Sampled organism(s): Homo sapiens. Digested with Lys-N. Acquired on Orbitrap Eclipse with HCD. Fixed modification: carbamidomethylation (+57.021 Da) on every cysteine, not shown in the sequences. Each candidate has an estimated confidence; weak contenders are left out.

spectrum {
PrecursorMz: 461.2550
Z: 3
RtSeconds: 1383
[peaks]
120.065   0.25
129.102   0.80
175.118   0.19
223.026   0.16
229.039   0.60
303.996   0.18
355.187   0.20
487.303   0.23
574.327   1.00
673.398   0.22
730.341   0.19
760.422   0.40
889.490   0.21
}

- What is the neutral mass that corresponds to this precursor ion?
  By the relation M = (m/z − 1.00728) × 3, M is 1380.743 Da.

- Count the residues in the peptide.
  Length: 12 residues.

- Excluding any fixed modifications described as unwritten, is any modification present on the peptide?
  No modifications to list.

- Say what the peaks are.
  m/z 175.118: y1
m/z 487.303: y4
m/z 574.327: y5
m/z 673.398: y6
m/z 760.422: y7
m/z 889.490: y8
m/z 355.187: b6(2+)

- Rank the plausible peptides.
  KNIHESVSAQIR 99%

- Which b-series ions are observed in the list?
  b6.

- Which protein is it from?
  Calcium/calmodulin-dependent protein kinase type 1D (CAMK1D, Q8IU85), residues 287 to 298.

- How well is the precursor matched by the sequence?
  The m/z should be 461.2564 in theory, so the error is -3.0 ppm.

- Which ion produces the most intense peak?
  Identity of m/z 574.327: y5 - the last 5 residues (SAQIR), charge 1+.